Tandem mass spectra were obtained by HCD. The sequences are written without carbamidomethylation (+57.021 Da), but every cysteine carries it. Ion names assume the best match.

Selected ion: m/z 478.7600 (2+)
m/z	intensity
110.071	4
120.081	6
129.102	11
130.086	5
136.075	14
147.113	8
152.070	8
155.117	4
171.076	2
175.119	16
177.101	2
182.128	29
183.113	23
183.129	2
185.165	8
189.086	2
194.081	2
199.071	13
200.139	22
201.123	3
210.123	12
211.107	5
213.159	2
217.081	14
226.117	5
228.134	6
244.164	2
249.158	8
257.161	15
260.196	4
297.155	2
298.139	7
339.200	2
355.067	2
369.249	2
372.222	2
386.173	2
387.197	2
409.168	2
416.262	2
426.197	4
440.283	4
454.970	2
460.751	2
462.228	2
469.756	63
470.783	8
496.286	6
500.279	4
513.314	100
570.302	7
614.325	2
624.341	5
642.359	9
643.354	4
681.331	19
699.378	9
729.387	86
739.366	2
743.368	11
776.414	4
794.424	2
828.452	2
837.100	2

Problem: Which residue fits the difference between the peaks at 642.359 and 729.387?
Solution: gap=87.028; residue=serine (S); residue mass=87.032

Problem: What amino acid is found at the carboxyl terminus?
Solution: Arginine, i.e. R.

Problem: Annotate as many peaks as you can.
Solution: 513.314 -> y4, 729.387 -> y6, 469.756 -> p-18^2+, 200.139 -> a2, 175.119 -> y1, 257.161 -> y4^2+, 217.081 -> int SE, 199.071 -> int SE-18, 210.123 -> b2-18, 642.359 -> y5, 298.139 -> b3-17, 228.134 -> b2, 496.286 -> y4-17, 226.117 -> int PQ, 211.107 -> b2-17, 624.341 -> y5-18, 426.197 -> b4-18, 297.155 -> b3-18, 416.262 -> y3, 189.086 -> int SE-28, 828.452 -> y7, 339.200 -> int PQI

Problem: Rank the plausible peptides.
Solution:
1. QVSEPQIR (confidence 99%)

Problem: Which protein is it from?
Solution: Protein O-glucosyltransferase 2 (POGLUT2, Q6UW63), residues 467 to 474.